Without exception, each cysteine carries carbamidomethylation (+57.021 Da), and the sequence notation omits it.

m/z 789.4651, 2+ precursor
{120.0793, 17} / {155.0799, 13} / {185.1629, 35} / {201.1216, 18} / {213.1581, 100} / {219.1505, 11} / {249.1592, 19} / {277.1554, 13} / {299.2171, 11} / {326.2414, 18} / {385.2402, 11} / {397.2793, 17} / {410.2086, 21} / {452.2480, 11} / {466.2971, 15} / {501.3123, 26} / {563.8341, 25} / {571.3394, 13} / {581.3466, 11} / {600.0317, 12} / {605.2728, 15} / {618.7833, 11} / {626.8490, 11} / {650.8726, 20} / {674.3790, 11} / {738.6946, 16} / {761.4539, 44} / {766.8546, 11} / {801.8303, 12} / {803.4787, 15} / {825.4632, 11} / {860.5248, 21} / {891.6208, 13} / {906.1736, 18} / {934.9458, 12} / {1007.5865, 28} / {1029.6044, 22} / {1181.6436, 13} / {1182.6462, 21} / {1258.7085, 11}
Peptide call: VLLASSFVPIYAGLK (very likely, 90%)
Chemical formula: C77H124N16O19
Error: -4.6 ppm
Intensity explained: 52%
Bond coverage: 6 of 14
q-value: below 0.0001
Organism: Homo sapiens
Neutral mass: 1576.916 Da
Peak labels: 761.45 is y7, 860.52 is y8, 1007.59 is y9, 1181.64 is y11, 626.85 is y12(2+), 213.16 is b2, 326.24 is b3, 397.28 is b4, 571.34 is b6, 674.38 is y13-18(2+), 466.30 is b5-18, 185.16 is a2, 249.16 is int(IY-28), 277.16 is int(IY), 385.24 is int(LLAS), 120.08 is imm. F

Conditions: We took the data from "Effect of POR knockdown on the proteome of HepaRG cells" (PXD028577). Sample organism: Homo sapiens. Conditions of this sample: strain: HepaRG; material: differentiated HepaRG cells; genotype: vector control. Proteolytic enzyme: trypsin. What were the spectra measured on? 6550 iFunnel Q-TOF LC/MS.